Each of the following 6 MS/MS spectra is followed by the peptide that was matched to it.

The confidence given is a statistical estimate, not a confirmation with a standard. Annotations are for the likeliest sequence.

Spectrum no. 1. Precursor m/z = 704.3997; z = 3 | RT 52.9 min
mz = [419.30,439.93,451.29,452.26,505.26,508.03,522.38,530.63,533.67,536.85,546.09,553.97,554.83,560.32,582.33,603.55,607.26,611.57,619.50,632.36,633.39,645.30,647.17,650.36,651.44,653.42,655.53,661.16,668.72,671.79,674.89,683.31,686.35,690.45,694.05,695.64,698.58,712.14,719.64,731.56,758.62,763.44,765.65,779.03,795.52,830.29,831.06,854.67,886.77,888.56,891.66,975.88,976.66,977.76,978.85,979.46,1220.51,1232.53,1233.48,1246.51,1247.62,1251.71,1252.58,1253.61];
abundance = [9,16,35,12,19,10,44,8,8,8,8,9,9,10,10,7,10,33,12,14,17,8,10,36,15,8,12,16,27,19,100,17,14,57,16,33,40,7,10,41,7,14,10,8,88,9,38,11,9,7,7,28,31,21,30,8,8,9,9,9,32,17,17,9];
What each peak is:
451.29  y1+
452.26  y1+ iso1
505.26  y2-NH3+
522.38  y2+
632.36  y3-H2O+
650.36  y3+
651.44  y3+ iso1
674.89  b8++
690.45  a3+
698.58  parent-H2O+++
731.56  b9++
763.44  y4+
795.52  b10++
831.06  b11++
891.66  y5+
976.66  b5+
977.76  b5+ iso1
1220.51  b7+
Ranked matches:
* (tmtpro)-RQEEELMQLQAK(tmtpro) 0.95

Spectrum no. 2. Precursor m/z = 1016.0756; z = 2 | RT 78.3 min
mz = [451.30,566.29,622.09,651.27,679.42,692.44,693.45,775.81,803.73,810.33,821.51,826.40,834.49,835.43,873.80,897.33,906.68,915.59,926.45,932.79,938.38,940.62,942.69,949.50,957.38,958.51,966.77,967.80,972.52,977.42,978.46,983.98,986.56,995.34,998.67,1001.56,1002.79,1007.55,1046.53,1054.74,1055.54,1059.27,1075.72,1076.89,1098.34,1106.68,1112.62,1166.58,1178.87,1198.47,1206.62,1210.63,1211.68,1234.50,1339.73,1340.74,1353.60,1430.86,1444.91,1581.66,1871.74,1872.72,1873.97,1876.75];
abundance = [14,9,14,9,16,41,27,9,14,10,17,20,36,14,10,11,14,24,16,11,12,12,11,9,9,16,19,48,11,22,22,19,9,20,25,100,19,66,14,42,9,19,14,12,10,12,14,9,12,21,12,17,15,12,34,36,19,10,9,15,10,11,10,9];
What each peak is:
451.30  y1+
566.29  b3+
679.42  b4+
692.44  y4+
821.51  y5+
826.40  b5+
977.42  y7+
1007.55  parent-H2O++
1054.74  b7+
1106.68  y8+
1210.63  b9+
1211.68  b9+ iso1
1339.73  b10+
1340.74  b10+ iso1
Ranked matches:
* (tmtpro)-GFGIFVEGVEPGSK(tmtpro) 0.99

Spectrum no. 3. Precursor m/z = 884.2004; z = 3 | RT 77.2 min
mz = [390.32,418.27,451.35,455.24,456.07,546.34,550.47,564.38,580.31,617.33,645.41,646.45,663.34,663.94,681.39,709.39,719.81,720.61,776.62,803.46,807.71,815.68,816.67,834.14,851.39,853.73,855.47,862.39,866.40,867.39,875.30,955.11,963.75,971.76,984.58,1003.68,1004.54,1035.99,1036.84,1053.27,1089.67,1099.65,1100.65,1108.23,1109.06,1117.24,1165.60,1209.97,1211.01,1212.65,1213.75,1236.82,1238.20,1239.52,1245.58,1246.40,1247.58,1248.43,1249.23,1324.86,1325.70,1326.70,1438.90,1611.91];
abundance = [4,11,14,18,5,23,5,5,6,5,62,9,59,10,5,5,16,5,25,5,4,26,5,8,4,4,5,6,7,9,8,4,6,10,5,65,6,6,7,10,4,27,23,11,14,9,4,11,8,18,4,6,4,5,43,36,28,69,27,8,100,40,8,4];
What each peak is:
390.32  a1+
418.27  b1+
451.35  y1+
546.34  b2+
580.31  y2+
617.33  a3+
645.41  b3+
646.45  b3+ iso1
663.34  b9++
709.39  y3+
719.81  y7++
776.62  y8++
834.14  y9++
855.47  b5+
955.11  y11++
971.76  b12++
984.58  b6+
1003.68  y12++
1053.27  y13++
1099.65  b7+
1108.23  y14-H2O++
1117.24  y14++
1212.65  b8+
1213.75  b8+ iso1
1325.70  y6+ or b9+
1438.90  y7+
Ranked matches:
* (tmtpro)-IQVPIEDILPSK(tmtpro)EEK(tmtpro) 0.99

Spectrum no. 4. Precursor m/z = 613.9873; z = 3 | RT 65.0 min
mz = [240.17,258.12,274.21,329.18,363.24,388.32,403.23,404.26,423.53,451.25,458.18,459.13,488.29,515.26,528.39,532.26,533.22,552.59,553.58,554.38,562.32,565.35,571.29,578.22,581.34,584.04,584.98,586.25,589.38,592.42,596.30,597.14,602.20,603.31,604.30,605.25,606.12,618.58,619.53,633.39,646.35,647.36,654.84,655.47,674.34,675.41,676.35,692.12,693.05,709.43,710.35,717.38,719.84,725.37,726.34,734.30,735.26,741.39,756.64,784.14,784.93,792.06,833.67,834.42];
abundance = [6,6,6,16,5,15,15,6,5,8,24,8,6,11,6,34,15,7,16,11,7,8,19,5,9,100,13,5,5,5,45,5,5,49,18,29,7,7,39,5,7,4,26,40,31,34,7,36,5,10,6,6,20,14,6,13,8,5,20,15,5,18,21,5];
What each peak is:
240.17  b2-H2O+
258.12  b2+
274.21  y2+
329.18  b3+
403.23  y3+
404.26  y3+ iso1
458.18  b4+
459.13  b4+ iso1
515.26  y4-NH3+
532.26  y4+
533.22  y4+ iso1
571.29  y12+++
584.04  b7++
586.25  y5-NH3+
603.31  y5+
604.30  y5+ iso1
605.25  b5+
606.12  b5+ iso1
619.53  b8++
654.84  b9++
674.34  y6+
692.12  y9++
719.84  b10++
734.30  b6+
756.64  y10++
784.14  b11++
792.06  y11++
833.67  b12++
Ranked matches:
* (ac)-SQAEFEK(tmtpro)AAEEVR 0.99

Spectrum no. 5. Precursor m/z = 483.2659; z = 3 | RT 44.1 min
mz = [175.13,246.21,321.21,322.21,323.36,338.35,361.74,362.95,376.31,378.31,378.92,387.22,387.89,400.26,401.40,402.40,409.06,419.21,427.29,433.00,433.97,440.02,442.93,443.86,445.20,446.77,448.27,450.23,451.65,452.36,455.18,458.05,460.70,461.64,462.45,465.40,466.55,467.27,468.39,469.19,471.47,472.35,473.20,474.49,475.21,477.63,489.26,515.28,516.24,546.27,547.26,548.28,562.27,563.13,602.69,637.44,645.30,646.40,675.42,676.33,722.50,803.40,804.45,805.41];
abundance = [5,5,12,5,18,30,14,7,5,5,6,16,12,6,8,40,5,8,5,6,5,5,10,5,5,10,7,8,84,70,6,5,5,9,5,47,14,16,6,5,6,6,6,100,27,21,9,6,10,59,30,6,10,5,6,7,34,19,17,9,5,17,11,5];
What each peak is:
175.13  y1+
246.21  y2+
323.36  y6++
338.35  b4++
376.31  b1+
387.22  y7++
402.40  b5++
442.93  b6-H2O++
451.65  b6++
477.63  parent-H2O+++
489.26  y4+
546.27  y5+
562.27  b3+
563.13  b3+ iso1
637.44  b10++
645.30  y6+
675.42  b4+
676.33  b4+ iso1
803.40  b5+
804.45  b5+ iso1
Ranked matches:
* (tmtpro)-AEGLQVGQDAR 0.99

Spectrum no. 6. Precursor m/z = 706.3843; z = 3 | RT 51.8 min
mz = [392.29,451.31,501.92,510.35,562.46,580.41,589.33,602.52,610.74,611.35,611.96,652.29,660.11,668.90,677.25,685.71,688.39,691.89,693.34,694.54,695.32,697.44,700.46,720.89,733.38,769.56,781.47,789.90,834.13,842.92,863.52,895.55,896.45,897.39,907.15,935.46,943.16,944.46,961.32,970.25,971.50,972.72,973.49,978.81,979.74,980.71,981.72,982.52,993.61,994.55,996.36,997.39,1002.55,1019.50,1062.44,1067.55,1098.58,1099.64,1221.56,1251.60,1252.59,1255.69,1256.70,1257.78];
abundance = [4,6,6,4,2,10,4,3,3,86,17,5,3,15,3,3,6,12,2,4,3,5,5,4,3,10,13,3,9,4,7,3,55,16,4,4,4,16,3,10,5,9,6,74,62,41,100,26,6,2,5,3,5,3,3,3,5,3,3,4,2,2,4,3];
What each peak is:
392.29  b1+
451.31  y1+
510.35  y6++
580.41  y2+
611.35  y8++
652.29  b3+
668.90  y9++
733.38  y10++
769.56  b11++
781.47  b4+
789.90  y11++
834.13  b12++
863.52  y12++
896.45  b5+
897.39  b5+ iso1
1019.50  y6+
1098.58  b7+
1099.64  b7+ iso1
1221.56  y8+
Ranked matches:
* (tmtpro)-SFLEDTTPARDEK(tmtpro) 0.99

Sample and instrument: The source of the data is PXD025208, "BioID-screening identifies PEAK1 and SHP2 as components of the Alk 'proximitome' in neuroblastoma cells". The biological material was derived from Homo sapiens. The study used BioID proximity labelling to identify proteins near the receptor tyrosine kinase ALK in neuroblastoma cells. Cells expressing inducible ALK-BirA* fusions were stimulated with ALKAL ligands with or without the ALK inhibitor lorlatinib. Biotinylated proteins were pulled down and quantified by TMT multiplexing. Sample details: strain: neuroblastoma cell line expressing inducible ALK-BirA*; material: cells; extract: streptavidin pull-down of biotinylated proteins. The proteins had been digested by trypsin. The mass spectrometer used was Orbitrap Fusion Lumos, with CID as the fragmentation method. MS2 resolution: low (0.5 m/z tolerance).